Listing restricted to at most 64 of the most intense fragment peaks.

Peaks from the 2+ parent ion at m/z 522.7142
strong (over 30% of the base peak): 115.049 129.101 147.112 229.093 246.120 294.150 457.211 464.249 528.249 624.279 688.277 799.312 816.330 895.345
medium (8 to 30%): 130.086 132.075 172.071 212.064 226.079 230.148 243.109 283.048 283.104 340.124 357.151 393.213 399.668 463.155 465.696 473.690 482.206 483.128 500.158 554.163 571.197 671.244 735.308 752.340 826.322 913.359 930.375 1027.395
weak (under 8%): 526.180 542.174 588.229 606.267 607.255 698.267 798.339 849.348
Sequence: GGNQC(+57.02)AYM(+15.99)K, 99%
Formula: C41H65N13O15S2
Precursor mass error: -2.5 ppm
Cleavages seen: 7 of 8
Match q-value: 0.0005
Protein's organism: Ornithodoros moubata
Observed mass: 1043.414 Da
Matched peaks: 147.112 [y1+]; 294.150 [y2+]; 457.211 [y3+]; 528.249 [y4+]; 688.277 [y5+]; 816.330 [y6+]; 930.375 [y7+]; 465.696 [y7++]; 115.049 [b2+]; 229.093 [b3+]; 357.151 [b4+]; 588.229 [b6+]; 129.101 [y1-H2O+]; 130.086 [y1-NH3+]; 230.148 [y2-CH4SO+]; 393.213 [y3-CH4SO+]; 464.249 [y4-CH4SO+]; 624.279 [y5-CH4SO+]; 671.244 [y5-NH3+]; 752.340 [y6-CH4SO+]; 799.312 [y6-NH3+]; 913.359 [y7-NH3+]; 212.064 [b3-NH3+]; 340.124 [b4-NH3+]; 500.158 [b5-NH3+]; 571.197 [b6-NH3+]; 172.071 [int(GN)]; 243.109 [int(NQ)]; 542.174 [int(C(+57.02)AYM(+15.99))]

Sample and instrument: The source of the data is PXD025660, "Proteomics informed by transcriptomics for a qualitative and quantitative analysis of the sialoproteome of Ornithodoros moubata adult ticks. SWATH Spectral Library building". Species: Ornithodoros moubata. Pilocarpine-stimulated saliva; in-solution trypsin digestion (DTT, iodoacetamide); pooled digest analysed by nanoLC C18, 45 min gradient, positive ESI on TripleTOF 6600+ in DDA mode (top 100) for spectral library. Experimental condition: material: saliva; time: adult, newly moulted, 4 months old; treatment: pilocarpine-stimulated salivation. Cleavage enzyme: trypsin. The peptides were measured on TripleTOF 6600.